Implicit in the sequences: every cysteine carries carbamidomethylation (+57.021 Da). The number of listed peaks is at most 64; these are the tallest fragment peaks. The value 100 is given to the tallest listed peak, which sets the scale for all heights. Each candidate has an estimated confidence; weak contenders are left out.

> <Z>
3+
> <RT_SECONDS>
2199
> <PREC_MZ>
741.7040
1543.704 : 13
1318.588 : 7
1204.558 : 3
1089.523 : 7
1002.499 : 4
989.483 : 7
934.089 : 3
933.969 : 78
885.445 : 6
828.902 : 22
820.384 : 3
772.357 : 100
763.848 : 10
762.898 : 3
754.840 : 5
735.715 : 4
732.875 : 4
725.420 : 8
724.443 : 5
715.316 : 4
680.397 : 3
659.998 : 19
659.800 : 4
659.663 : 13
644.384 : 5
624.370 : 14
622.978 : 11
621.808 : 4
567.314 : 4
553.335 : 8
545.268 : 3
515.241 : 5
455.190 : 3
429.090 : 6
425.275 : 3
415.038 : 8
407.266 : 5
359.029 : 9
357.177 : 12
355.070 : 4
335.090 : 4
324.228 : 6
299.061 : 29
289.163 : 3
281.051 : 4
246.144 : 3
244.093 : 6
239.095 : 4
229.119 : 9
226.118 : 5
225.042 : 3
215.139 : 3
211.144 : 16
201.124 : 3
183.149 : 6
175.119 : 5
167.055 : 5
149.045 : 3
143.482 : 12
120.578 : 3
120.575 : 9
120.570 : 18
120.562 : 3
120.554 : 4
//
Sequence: LDQPILPQNDSNEDNLKNR, 0.99
Molecular formula: C92H151N29O35 | Mass error: -1.2 ppm | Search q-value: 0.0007 | Observed mass: 2222.090 Da
Matched peaks: 175.119 y1 | 289.163 y2 | 644.384 y5 | 1002.499 y8 | 1089.523 y9 | 545.268 y9++ | 1204.558 y10 | 1318.588 y11 | 659.800 y11++ | 1543.704 y13 | 772.357 y13++ | 828.902 y14++ | 885.445 y15++ | 933.969 y16++ | 622.978 y16+++ | 229.119 b2 | 357.177 b3 | 567.314 b5 | 680.397 b6 | 715.316 y12-NH3++ | 763.848 y13-NH3++ | 820.384 y14-NH3++ | 989.483 y17-NH3++ | 201.124 a2 | 183.149 PI-CO internal | 211.144 PI internal | 226.118 QP internal | 244.093 DQ internal | 324.228 PIL internal | 455.190 PQND internal

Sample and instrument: Cleavage enzyme: trypsin. The instrument in this experiment was Orbitrap Ascend.